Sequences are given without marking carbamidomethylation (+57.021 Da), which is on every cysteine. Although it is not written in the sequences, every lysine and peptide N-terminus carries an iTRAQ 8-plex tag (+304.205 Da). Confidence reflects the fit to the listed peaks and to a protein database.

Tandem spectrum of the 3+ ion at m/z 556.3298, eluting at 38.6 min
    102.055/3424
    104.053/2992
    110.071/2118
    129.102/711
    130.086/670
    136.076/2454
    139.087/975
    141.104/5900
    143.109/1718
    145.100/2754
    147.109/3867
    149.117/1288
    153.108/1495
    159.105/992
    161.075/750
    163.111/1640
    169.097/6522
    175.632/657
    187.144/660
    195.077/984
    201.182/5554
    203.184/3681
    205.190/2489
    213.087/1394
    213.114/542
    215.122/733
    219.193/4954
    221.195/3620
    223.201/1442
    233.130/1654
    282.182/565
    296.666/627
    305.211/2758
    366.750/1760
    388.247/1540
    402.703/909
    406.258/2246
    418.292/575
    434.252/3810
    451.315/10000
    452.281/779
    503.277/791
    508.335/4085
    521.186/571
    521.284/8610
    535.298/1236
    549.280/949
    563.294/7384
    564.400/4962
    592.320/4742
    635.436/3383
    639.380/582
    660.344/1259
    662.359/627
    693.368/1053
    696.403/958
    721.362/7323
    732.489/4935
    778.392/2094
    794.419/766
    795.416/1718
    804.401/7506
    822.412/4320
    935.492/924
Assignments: 451.315 y(1)+, 564.400 y(2)+, 635.436 y(3)+, 732.489 y(4)+, 366.750 y(4)++, 406.258 b(1)+, 521.284 b(2)+, 592.320 b(3)+, 721.362 b(4)+, 822.412 b(5)+, 935.492 b(6)+, 503.277 b(2)-H2O+, 804.401 b(5)-H2O+, 693.368 a(4)+, 794.419 a(5)+, 282.182 LPA internal, 102.055 imm(E), 305.211 cleaved tag
Suggested sequence: TDAETLPALK
Assignment confidence: very strong
Lower-ranked matches: -
Mods: only the fixed ones; Monoisotopic mass: 1665.9763 Da; Bond coverage: 9 of 9; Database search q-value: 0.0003; Neutral mass: 1665.968 Da; Residues the ladder does not order: none

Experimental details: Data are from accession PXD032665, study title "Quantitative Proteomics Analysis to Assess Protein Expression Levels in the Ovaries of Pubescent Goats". Sampled organism(s): Capra hircus. Experimental condition: strain: Anhui white goat; material: ovary; itraq mix: prepubertal and pubertal ovaries. enzyme=trypsin. The instrument in this experiment was Q Exactive HF.